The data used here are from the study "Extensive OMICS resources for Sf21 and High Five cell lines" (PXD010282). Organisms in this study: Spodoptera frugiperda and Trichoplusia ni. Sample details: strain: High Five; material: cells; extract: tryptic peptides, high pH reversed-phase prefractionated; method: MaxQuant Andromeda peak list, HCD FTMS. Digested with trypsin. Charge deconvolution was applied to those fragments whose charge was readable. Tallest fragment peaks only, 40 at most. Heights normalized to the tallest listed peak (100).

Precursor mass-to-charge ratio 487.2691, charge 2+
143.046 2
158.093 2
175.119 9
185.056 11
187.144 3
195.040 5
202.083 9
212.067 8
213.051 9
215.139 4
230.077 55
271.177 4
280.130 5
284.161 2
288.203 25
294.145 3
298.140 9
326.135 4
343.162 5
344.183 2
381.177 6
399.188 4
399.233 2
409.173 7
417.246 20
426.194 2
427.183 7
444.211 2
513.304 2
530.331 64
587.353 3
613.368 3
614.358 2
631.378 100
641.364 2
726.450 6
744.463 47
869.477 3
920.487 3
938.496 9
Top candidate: DNLTLELR (confidence 0.99)
Mods: none; Formula: C41H72N12O15; Share of listed intensity explained: 84%; Bond coverage: 6 of 7; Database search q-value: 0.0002; Taxon: Trichoplusia ni; Measured neutral mass: 972.524 Da
Matched peaks: 158.09 (y1-NH3), 175.12 (y1), 187.14 (int LT-CO), 202.08 (a2), 212.07 (b2-H2O), 213.05 (b2-NH3), 215.14 (int LT), 230.08 (b2), 271.18 (y2-NH3), 288.20 (y2), 326.14 (b3-NH3), 343.16 (b3), 344.18 (int TLE), 399.23 (y3-H2O), 417.25 (y3), 427.18 (b4-NH3), 444.21 (b4), 513.30 (y4-NH3), 530.33 (y4), 613.37 (y5-H2O), 614.36 (y5-NH3), 631.38 (y5), 726.45 (y6-H2O), 744.46 (y6)